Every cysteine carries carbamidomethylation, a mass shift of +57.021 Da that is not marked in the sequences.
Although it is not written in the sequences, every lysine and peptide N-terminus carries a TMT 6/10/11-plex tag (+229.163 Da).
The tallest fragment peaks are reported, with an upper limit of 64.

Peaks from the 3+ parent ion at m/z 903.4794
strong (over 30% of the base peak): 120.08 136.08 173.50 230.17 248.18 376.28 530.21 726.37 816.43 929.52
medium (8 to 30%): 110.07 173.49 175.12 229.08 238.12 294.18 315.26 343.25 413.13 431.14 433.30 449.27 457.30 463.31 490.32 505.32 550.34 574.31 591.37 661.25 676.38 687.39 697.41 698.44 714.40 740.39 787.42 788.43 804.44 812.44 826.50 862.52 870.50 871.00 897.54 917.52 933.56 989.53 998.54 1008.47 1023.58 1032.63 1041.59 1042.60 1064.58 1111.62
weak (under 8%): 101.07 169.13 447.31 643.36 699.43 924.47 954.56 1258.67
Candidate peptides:
#1 NETLELLSEPPVCSVNFSSK	99%
Mods: only the fixed ones
Calculated mass: 2707.4144 Da
Explained intensity: 33%
Bonds covered: 10 of 19
Observed mass: 2707.416 Da
Fragment assignments: imm. F at 120.08, whole tag at 230.17, PPV internal at 294.18, y1 at 376.28, y2 at 463.31, y3 at 550.34, b3 at 574.31, b4 at 687.39, y4 at 697.41, b5 at 816.43, b6 at 929.52, b7 at 1042.60, b8-H2O at 1111.62, b9 at 1258.67

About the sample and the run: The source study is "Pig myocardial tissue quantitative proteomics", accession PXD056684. The sample analysed here came from Sus scrofa domesticus. Recorded for this sample: strain: Large White; material: myocardial tissue. The digest was prepared with trypsin. Fragment spectra were generated by HCD and measured on Orbitrap Fusion.